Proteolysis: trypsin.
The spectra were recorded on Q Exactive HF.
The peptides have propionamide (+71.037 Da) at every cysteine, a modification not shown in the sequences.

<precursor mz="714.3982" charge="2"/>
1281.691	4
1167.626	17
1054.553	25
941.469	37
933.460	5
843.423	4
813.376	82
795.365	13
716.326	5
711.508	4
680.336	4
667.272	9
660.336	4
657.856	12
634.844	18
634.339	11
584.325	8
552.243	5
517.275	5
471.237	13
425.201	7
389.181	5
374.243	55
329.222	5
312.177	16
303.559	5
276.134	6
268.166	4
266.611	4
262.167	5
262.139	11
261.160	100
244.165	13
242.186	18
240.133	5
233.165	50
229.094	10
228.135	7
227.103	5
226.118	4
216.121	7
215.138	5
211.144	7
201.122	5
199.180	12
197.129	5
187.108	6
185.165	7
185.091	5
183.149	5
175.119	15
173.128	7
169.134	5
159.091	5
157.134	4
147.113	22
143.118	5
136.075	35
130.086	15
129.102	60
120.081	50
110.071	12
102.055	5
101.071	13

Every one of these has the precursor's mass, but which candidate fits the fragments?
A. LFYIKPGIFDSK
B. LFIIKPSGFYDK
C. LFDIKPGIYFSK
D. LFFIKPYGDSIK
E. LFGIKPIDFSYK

The answer is B.

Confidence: 0.99
Annotated peaks:
147.11,y1
262.14,y2
425.20,y3
716.33,y6
813.38,y7
941.47,y8
471.24,y8 2+
1054.55,y9
1167.63,y10
584.33,y10 2+
657.86,y11 2+
261.16,b2
374.24,b3
1281.69,b11
129.10,y1-H2O
130.09,y1-NH3
795.37,y7-H2O
233.17,a2
185.09,internal PS
242.19,internal IK
389.18,internal PSGF
552.24,internal PSGFY
667.27,internal PSGFYD
120.08,Imm-F
136.08,Imm-Y